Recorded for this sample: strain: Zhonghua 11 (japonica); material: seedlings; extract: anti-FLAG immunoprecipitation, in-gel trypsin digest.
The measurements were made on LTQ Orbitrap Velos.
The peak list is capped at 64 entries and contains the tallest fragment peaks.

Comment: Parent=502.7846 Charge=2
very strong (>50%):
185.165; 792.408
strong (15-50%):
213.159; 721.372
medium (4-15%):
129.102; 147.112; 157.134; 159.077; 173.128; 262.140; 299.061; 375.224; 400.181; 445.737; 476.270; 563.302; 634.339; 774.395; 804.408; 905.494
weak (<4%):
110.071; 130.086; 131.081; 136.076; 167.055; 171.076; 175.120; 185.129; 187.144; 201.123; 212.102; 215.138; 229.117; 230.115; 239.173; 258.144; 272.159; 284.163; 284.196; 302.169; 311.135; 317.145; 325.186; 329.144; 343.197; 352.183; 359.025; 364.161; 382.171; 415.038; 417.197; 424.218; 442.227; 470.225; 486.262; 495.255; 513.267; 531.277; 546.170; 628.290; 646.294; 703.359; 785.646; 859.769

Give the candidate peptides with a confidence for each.
VLM[Oxidation]NRIDK, confident, 99%

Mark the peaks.
y1	147.112
y2	262.140
y3	375.224
y6	792.408
y7	905.494
b2	213.159
y1-H2O	129.102
y1-NH3	130.086
y6-H2O	774.395
a2	185.165
internal ID-CO	201.123
internal ID	229.117
internal LM[Oxidation]NR	531.277